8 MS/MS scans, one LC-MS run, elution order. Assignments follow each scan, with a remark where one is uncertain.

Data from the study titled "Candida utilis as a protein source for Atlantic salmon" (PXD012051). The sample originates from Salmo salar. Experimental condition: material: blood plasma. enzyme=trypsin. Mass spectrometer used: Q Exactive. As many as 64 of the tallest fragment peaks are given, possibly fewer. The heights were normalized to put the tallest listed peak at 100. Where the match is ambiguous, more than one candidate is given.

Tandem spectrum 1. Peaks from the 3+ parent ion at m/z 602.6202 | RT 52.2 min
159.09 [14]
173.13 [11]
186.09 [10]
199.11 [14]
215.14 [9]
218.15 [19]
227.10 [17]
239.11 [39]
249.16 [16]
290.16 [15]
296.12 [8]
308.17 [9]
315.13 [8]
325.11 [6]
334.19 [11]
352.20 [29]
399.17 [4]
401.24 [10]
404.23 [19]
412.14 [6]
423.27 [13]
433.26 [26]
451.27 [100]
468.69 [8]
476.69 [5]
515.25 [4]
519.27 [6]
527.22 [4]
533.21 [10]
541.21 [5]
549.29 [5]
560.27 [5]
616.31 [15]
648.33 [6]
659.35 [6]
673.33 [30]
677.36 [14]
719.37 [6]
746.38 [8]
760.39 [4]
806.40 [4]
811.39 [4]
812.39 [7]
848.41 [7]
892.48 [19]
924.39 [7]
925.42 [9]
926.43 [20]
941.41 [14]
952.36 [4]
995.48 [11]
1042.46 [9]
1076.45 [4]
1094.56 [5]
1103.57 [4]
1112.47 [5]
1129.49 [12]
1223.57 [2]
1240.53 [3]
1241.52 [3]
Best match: HTIVPESTD[Dehydrated]GNGPDWAK
Confidence in the match: fairly high
Fragment ions: {"159.09": "immonium W", "199.11": "int PE-CO", "215.14": "int TI", "218.15": "y2", "227.10": "int PE", "239.11": "b2", "334.19": "b3-H2O", "352.20": "b3", "399.17": "int PDW", "404.23": "y3", "423.27": "a4", "433.26": "b4-H2O", "451.27": "b4", "616.31": "y5", "659.35": "b6-H2O", "673.33": "y6", "677.36": "b6", "746.38": "b7-H2O", "924.39": "y9-NH3", "941.41": "y9", "1042.46": "y10", "1112.47": "y11-NH3", "1129.49": "y11", "1240.53": "y12-H2O"}

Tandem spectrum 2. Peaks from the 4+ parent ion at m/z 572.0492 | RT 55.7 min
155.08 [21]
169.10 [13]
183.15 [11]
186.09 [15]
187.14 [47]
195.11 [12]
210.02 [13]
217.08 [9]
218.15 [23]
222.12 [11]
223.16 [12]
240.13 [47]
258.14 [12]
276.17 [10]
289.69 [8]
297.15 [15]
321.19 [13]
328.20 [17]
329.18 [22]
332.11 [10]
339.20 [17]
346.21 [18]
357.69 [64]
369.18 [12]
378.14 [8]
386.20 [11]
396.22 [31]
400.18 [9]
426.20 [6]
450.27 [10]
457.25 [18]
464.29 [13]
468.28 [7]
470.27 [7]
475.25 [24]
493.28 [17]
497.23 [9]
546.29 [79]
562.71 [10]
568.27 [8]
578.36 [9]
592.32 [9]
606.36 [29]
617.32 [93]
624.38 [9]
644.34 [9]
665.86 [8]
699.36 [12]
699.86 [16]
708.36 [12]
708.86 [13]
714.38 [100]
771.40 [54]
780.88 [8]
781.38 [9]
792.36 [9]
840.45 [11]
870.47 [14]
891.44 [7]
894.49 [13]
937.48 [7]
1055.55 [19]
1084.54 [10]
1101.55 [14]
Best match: EKVGPLTN[Deamidated]DFKGQVGPAAEQAK
Confidence in the match: high
Fragment ions: {"155.08": "int GP", "169.10": "int PA", "186.09": "int GQ", "217.08": "int TN[Deamidated]", "218.15": "y2", "240.13": "b2-H2O", "258.14": "b2", "276.17": "int FK", "297.15": "int GPAA", "328.20": "y3-H2O", "329.18": "y3-NH3", "332.11": "int TN[Deamidated]D", "339.20": "b3-H2O", "346.21": "y3", "357.69": "y7++", "369.18": "int PAAE", "386.20": "y8++", "396.22": "b4-H2O", "400.18": "int AAEQ", "457.25": "y4-H2O", "475.25": "y4", "493.28": "b5-H2O", "546.29": "y5", "568.27": "int PAAEQA", "592.32": "y12++", "606.36": "b6-H2O", "617.32": "y6", "624.38": "b6", "644.34": "b12++", "665.86": "y13++", "699.36": "b13-H2O++", "699.86": "b13-H2O++ iso1", "708.36": "b13++", "708.86": "b13++ iso1", "714.38": "y7", "771.40": "y8", "780.88": "y15++", "781.38": "y15++ iso1", "840.45": "b8", "870.47": "y9", "1055.55": "y11"}

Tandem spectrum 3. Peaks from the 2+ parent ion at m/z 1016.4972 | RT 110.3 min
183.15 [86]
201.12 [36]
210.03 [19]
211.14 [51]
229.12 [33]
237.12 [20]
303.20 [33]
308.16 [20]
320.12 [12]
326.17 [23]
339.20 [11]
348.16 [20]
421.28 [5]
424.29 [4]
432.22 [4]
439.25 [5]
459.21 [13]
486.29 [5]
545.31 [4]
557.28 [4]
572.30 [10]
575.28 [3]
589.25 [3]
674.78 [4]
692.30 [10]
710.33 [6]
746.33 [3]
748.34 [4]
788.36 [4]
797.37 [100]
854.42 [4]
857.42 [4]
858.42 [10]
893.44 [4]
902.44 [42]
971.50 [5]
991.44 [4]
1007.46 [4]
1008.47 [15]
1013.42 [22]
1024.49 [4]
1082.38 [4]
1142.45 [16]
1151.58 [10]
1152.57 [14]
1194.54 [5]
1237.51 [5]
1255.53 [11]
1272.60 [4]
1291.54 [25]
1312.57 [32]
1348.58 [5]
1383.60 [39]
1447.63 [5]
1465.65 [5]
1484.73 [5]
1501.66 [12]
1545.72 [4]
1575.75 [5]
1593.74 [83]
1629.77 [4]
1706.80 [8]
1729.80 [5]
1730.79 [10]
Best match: EVPLPIAGIEAGMC[Carbamidomethyl]GPDGVK with a sodium ion in place of a proton (+21.982 Da); the site is not settled
Confidence in the match: fairly high
Fragment ions: {"183.15": "int PL-CO", "201.12": "a2", "211.14": "int PL", "229.12": "b2", "303.20": "y3", "308.16": "b3-H2O", "326.17": "b3", "339.20": "int PIAG", "439.25": "b4", "572.30": "y6", "692.30": "y14++", "788.36": "y16-H2O++", "797.37": "y16++", "893.44": "y18-H2O++", "902.44": "y18++", "991.44": "y10", "1142.45": "y11", "1237.51": "y12-H2O", "1255.53": "y12", "1312.57": "y13", "1383.60": "y14", "1575.75": "y16-H2O", "1593.74": "y16", "1706.80": "y17", "1729.80": "b17"}

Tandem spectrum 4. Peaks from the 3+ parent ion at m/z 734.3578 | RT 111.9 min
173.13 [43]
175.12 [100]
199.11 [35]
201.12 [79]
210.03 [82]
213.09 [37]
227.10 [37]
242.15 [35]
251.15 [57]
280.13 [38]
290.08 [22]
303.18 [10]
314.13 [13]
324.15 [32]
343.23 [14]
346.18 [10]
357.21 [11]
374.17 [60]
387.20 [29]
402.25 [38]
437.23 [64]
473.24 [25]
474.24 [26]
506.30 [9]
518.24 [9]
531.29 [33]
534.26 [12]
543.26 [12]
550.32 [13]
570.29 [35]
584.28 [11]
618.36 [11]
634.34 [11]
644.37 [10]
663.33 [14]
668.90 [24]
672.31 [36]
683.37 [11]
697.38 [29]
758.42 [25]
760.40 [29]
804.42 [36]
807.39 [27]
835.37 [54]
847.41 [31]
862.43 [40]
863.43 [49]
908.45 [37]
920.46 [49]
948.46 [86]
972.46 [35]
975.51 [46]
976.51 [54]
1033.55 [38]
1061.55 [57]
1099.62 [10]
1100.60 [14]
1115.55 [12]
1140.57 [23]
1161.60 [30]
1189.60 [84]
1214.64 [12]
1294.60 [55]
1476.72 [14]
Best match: LHWLFESSNIC[Carbamidomethyl]ELYLM[Oxidation]K as its M+2 isotope
Confidence in the match: medium
Next best: LHWLFESSN[Deamidated]IC[Carbamidomethyl]ELYLM[Oxidation]K as its M+1 isotope [very low]
Fragment ions (top candidate): {"251.15": "b2", "343.23": "y3-CH4SO", "437.23": "b3", "506.30": "y4-CH4SO", "534.26": "y8-H2O++", "543.26": "y8++", "550.32": "b4", "570.29": "y4", "683.37": "y5", "697.38": "b5", "908.45": "y7-CH4SO", "972.46": "y7"}

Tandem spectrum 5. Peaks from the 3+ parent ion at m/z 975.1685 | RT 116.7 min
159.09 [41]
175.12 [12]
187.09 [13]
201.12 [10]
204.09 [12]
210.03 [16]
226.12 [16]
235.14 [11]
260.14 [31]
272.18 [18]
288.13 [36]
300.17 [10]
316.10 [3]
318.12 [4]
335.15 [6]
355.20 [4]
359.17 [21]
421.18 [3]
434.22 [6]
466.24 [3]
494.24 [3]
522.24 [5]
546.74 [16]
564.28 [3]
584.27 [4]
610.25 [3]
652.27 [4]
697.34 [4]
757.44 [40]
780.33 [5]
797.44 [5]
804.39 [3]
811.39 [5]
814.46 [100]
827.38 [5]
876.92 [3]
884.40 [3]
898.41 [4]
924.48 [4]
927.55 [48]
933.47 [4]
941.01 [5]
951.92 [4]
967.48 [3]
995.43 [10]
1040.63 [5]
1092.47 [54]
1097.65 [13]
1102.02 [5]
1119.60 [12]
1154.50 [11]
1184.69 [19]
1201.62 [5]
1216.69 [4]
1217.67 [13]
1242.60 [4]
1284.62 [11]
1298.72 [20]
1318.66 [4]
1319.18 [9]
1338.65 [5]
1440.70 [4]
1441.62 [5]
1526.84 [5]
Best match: TWAYYSGVNPEKDINSGLIGPLLVC[Carbamidomethyl]R as its M+1 isotope
Confidence in the match: high
Fragment ions: {"159.09": "immonium W", "175.12": "y1", "260.14": "a2", "288.13": "b2", "318.12": "y2-NH3", "335.15": "y2", "355.20": "int PEK", "359.17": "b3", "434.22": "y3", "494.24": "a4", "522.24": "b4", "757.44": "y6", "797.44": "y7-NH3", "814.46": "y7", "927.55": "y8", "941.01": "y17++", "1040.63": "y9", "1097.65": "y10", "1119.60": "y21++", "1184.69": "y11", "1298.72": "y12", "1526.84": "y14"}

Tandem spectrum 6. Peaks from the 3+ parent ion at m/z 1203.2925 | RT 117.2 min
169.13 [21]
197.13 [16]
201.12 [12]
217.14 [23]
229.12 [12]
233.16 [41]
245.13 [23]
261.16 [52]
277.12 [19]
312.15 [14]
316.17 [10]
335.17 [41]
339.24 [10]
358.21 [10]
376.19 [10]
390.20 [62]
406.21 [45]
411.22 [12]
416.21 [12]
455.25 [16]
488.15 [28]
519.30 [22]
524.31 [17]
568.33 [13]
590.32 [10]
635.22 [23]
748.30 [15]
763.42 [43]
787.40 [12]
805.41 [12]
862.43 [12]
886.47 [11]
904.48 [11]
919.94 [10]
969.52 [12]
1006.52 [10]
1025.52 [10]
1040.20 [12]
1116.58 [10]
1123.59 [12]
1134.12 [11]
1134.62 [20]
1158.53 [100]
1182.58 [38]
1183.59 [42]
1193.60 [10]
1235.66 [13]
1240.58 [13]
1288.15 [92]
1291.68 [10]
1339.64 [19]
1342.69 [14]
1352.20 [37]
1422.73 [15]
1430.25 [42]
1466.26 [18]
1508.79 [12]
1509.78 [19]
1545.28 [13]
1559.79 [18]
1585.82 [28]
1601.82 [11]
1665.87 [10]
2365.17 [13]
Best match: LFEVTSAGVKPIPSLVEDRIDVSEC[Carbamidomethyl]TPFLAGMK as its M+2 isotope
Confidence in the match: fairly high
Fragment ions: {"233.16": "a2", "261.16": "b2", "335.17": "y3", "339.24": "int KPI", "358.21": "int PFL", "376.19": "int FEV", "390.20": "b3", "406.21": "y4", "519.30": "y5", "590.32": "b5", "763.42": "y7", "787.40": "b8-H2O", "805.41": "b8", "862.43": "y15++", "886.47": "b9-H2O", "904.48": "b9", "919.94": "y16++", "1134.12": "b21++", "1134.62": "b21++ iso1", "1182.58": "y21++", "1240.58": "y11", "1291.68": "b24++", "1339.64": "y12", "1342.69": "y24-H2O++", "1508.79": "y28++"}

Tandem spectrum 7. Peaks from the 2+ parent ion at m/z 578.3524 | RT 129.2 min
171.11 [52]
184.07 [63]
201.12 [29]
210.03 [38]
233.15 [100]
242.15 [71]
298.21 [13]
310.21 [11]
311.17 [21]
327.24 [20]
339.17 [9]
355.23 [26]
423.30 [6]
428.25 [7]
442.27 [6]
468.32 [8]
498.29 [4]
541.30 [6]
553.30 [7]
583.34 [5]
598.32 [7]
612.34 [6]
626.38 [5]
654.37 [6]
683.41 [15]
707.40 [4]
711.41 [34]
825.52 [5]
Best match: AVALLEGGIVTL
Confidence in the match: high
Fragment ions: {"171.11": "b2", "201.12": "int VT", "233.15": "y2", "242.15": "b3", "298.21": "int ALL", "327.24": "a4", "355.23": "b4", "468.32": "b5", "683.41": "a8", "711.41": "b8"}

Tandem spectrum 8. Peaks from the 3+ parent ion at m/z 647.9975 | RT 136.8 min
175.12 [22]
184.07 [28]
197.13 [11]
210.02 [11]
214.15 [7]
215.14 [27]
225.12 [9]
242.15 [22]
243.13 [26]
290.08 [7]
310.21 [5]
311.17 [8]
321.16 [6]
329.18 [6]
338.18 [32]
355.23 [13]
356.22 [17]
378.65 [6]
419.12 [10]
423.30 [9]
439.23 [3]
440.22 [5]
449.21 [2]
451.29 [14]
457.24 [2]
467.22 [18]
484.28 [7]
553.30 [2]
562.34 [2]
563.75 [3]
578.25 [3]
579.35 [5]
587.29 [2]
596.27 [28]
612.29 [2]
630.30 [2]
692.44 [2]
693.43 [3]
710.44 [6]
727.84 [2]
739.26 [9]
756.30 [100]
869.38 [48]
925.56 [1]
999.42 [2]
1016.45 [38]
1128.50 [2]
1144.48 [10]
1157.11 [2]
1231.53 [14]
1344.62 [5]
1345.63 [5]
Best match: ELLIQLSQFLC[Carbamidomethyl]EEYR as its M+1 isotope
Confidence in the match: high
Fragment ions: {"175.12": "y1", "214.15": "int IQ-CO", "215.14": "a2", "225.12": "b2-H2O", "242.15": "int IQ", "243.13": "b2", "290.08": "int C[Carbamidomethyl]E", "311.17": "int QLS-H2O", "321.16": "y2-NH3", "329.18": "int QLS", "338.18": "y2", "355.23": "int LIQ", "356.22": "b3", "378.65": "y5++", "419.12": "int C[Carbamidomethyl]EE", "449.21": "y3-H2O", "451.29": "b4-H2O", "457.24": "int QLSQ", "467.22": "y3", "563.75": "y8-H2O++", "578.25": "y4-H2O", "579.35": "b5-H2O", "596.27": "y4", "692.44": "b6-H2O", "710.44": "b6", "727.84": "y11-H2O++", "739.26": "y5-NH3", "756.30": "y5", "869.38": "y6", "999.42": "y7-NH3", "1016.45": "y7", "1231.53": "y9", "1344.62": "y10", "1345.63": "y10 iso1"}